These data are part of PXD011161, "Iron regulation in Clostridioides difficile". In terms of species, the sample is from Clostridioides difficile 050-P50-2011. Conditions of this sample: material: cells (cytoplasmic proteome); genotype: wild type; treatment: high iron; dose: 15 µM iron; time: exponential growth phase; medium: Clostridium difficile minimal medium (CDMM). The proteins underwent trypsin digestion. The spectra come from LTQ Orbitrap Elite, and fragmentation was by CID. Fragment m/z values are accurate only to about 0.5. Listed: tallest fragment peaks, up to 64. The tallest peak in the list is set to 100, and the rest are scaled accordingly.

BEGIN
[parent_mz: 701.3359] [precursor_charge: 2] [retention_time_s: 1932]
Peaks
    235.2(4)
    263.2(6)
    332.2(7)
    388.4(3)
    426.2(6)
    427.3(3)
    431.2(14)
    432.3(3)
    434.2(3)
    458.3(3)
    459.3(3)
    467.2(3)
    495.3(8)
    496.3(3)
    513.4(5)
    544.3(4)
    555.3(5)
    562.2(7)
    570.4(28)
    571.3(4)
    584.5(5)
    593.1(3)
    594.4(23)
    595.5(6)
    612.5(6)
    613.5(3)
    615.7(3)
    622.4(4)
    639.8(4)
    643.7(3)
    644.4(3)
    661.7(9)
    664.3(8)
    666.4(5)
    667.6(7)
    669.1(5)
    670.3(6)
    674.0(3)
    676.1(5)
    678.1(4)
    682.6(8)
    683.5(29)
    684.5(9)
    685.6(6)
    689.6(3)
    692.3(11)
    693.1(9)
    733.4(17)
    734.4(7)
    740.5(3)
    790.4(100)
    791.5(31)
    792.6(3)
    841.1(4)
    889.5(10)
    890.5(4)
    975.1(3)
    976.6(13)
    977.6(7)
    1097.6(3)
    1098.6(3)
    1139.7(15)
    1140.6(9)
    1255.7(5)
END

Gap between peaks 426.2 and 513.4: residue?
Difference 87.2, in line with serine (S) (residue mass 87.0).

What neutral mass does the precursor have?
The m/z less the proton mass (1.00728), all multiplied by 2, is 1400.657 Da.

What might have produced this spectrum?
YVYSVGGNQEASK
How sure: very high

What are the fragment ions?
235.2 = a2; 263.2 = b2; 426.2 = b3; 434.2 = y4; 495.3 = b4-18; 496.3 = b4-18 13C; 513.4 = b4; 544.3 = y5-18; 562.2 = y5; 570.4 = y11^2+; 584.5 = a5; 594.4 = b5-18; 595.5 = b5-18 13C; 612.5 = b5; 692.3 = precursor-18^2+; 733.4 = y7; 734.4 = y7 13C; 790.4 = y8; 791.5 = y8 13C; 889.5 = y9; 890.5 = y9 13C; 976.6 = y10; 977.6 = y10 13C; 1097.6 = b10; 1139.7 = y11; 1140.6 = y11 13C; 1255.7 = b12

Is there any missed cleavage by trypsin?
No, none.